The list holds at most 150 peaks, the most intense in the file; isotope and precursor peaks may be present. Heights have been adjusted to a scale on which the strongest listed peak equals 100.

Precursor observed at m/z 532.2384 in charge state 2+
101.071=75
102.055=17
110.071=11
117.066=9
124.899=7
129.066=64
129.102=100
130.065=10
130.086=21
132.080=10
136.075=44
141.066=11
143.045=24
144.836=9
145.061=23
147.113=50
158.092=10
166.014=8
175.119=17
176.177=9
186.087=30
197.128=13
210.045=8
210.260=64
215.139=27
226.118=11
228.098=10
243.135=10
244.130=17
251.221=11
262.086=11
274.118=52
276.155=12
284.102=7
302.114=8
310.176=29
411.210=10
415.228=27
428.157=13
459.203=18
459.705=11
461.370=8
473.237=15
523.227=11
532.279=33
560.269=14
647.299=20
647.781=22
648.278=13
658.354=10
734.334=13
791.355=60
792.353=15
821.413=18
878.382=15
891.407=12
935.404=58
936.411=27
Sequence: GAGSGSSSYYK - 0.99
Elemental formula: C45H66N12O18; Calculated mass: 1062.4618 Da; Precursor error: +0.4 ppm; Matched intensity: 57%; Bonds covered: 9 of 10; Source protein: Major antigen-like (LOC116302485, A0A6P8ILG1); Position in protein: 23-33; Measured neutral mass: 1062.462 Da; Termini: one end was not made by the enzyme; Stretches of unproven order: G1-A2
Peak assignments: 101.071 -> a2, 117.066 -> int(GS-CO), 129.066 -> b2, 129.102 -> y1-H2O, 130.086 -> y1-NH3, 136.075 -> Imm-Y, 145.061 -> int(GS), 147.113 -> y1, 158.092 -> a3, 186.087 -> b3, 310.176 -> y2, 459.203 -> y9-H2O++, 459.705 -> y9-H2O++ 13C, 473.237 -> y3, 523.227 -> prec-H2O++, 560.269 -> y4, 647.299 -> y5, 734.334 -> y6, 791.355 -> y7, 792.353 -> y7 13C, 878.382 -> y8, 935.404 -> y9, 936.411 -> y9 13C

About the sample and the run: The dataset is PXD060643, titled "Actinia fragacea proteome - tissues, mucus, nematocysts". Source species: Actinia fragacea. Proteins were digested with trypsin. Acquired on Q Exactive HF.